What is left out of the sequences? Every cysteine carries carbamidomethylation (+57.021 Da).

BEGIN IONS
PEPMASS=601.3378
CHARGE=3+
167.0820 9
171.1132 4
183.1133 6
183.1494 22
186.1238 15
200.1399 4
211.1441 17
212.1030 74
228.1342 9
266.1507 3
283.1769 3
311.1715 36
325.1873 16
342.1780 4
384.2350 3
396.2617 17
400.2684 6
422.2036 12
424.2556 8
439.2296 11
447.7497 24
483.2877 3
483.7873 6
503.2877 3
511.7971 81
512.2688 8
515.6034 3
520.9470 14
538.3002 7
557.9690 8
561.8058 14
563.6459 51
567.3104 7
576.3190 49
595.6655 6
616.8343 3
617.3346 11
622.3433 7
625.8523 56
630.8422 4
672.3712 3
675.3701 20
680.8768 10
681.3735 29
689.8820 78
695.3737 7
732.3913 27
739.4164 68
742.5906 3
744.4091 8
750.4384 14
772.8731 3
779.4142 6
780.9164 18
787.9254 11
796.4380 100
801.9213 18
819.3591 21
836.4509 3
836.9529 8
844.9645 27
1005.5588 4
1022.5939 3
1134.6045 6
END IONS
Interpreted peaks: 400.2684 y3 +PRK; 384.2350 y6 2+ +PNR; 483.2877 y8 2+ +PT; 1022.5939 y9 +G; 511.7971 y9 2+; 576.3190 y10 2+ +E; 625.8523 y11 2+ +V; 689.8820 y12 2+ +Q; 739.4164 y13 2+ +V; 796.4380 y14 2+ +N; 844.9645 y15 2+ +P; 563.6459 y15 3+; 211.1441 b2 +LP; 325.1873 b3 +N; 424.2556 b4 +V; 750.4384 y6-NH3; 1005.5588 y9-NH3; 503.2877 y9-NH3 2+; 1134.6045 y10-NH3; 567.3104 y10-H2O 2+; 617.3346 y11-NH3 2+; 680.8768 y12-H2O 2+; 681.3735 y12-NH3 2+; 787.9254 y14-NH3 2+; 836.4509 y15-NH3 2+; 183.1494 a2; 396.2617 a4; 595.6655 parent-NH3 3+; 200.1399 int VQ-CO; 212.1030 int PN; 228.1342 int VQ; 311.1715 int PNV; 342.1780 int NVQ; 439.2296 int PNVQ; 538.3002 int PNVQV
Proposed peptide: LPNVQVEGPTPNRPRK
Assignment confidence: firm
Theoretical neutral mass: 1800.9959 Da
Backbone bonds with an ion: 10 of 15
From protein: Cytokine receptor common subunit beta (Csf2rb, P26955)
Protein positions: 569-584
Precursor neutral mass: 1800.992 Da
Residues the ladder does not order: P9-T10, P11-R13, P14-K16

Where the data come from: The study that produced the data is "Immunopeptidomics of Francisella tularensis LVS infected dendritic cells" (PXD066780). The spectra come from peptides that were not subjected to protease digestion. Which instrument? Q Exactive.